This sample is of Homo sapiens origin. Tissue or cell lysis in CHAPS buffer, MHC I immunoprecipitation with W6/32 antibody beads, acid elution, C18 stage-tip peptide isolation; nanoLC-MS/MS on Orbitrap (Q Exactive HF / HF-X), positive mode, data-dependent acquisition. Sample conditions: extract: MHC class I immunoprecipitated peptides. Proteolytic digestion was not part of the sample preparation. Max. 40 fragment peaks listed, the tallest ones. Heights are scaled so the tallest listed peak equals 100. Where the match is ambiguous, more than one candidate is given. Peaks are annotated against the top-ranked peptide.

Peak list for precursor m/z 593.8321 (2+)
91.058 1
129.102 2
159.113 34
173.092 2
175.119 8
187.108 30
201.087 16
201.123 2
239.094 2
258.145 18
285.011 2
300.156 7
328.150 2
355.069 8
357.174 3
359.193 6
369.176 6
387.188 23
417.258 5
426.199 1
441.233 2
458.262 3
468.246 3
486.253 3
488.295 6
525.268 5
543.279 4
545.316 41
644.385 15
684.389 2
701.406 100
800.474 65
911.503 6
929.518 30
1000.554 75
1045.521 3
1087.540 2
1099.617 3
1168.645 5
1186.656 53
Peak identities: 159.113 (a2), 173.092 (internal-AE-28), 175.119 (y1), 187.108 (b2), 201.087 (internal-AE), 258.145 (b3), 300.156 (internal-VAE), 359.193 (a4), 369.176 (b4-18), 387.188 (b4), 417.258 (y4), 458.262 (a5), 468.246 (b5-18), 486.253 (b5), 488.295 (y5), 525.268 (b6-18), 543.279 (b6), 545.316 (y6), 644.385 (y7), 701.406 (y8), 800.474 (y9), 911.503 (y10-18), 929.518 (y10), 1000.554 (y11), 1099.617 (y12), 1186.656 (precursor)
Candidates, best first:
  SVAEVGVGAGGKR, probability 99%
Elemental formula: C49H87N17O17; Theoretical neutral mass: 1185.6466 Da; Precursor mass error: +2.6 ppm; Intensity explained: 94%; Taxon: Homo sapiens; Order not fixed by the main ion series: G10-K12